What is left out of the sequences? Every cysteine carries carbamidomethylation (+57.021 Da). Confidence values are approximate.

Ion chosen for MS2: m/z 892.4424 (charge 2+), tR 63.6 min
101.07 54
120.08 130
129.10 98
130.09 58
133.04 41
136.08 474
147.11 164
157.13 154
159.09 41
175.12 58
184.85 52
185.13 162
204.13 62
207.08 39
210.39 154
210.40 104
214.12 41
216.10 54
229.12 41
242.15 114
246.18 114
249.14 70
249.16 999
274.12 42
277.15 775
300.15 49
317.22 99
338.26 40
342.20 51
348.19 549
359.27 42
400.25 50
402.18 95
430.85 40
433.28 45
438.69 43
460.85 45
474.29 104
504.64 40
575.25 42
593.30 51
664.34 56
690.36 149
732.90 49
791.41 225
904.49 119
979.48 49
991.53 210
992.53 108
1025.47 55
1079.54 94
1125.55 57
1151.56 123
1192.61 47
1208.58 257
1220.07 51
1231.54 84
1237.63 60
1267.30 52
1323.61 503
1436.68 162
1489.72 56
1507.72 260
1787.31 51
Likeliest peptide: YIALDGCSLTTDDLVK
Reliability: near certain
PTMs: only the fixed ones | Formula: C77H126N18O28S | Matched intensity: 70% | Backbone bonds with an ion: 13 of 15 | Source protein: Histidine ammonia-lyase (LOC116301405, A0A6P8IIF0) | Location: 117-132
Peak annotations: 249.16 a2 | 277.15 b2 | 348.19 b3 | 1323.61 y12 | 136.08 Y immonium | 1507.72 y14 | 1208.58 y11 | 791.41 y7 | 991.53 y9 | 147.11 y1 | 185.13 IA internal | 1436.68 y13 | 157.13 IA-CO internal | 690.36 y6 | 1151.56 y10 | 904.49 y8 | 246.18 y2 | 474.29 y4 | 129.10 y1-H2O | 130.09 y1-NH3 | 1489.72 y14-H2O | 300.15 ALD internal | 359.27 y3 | 229.12 LD internal | 133.04 C(cam) immonium

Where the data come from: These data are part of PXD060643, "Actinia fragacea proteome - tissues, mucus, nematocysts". Species of origin: Actinia fragacea. Recorded for this sample: material: nematocysts; extract: SDT buffer protein extract, trypsin digest. The digest was prepared with trypsin. Instrument for these spectra: Q Exactive HF.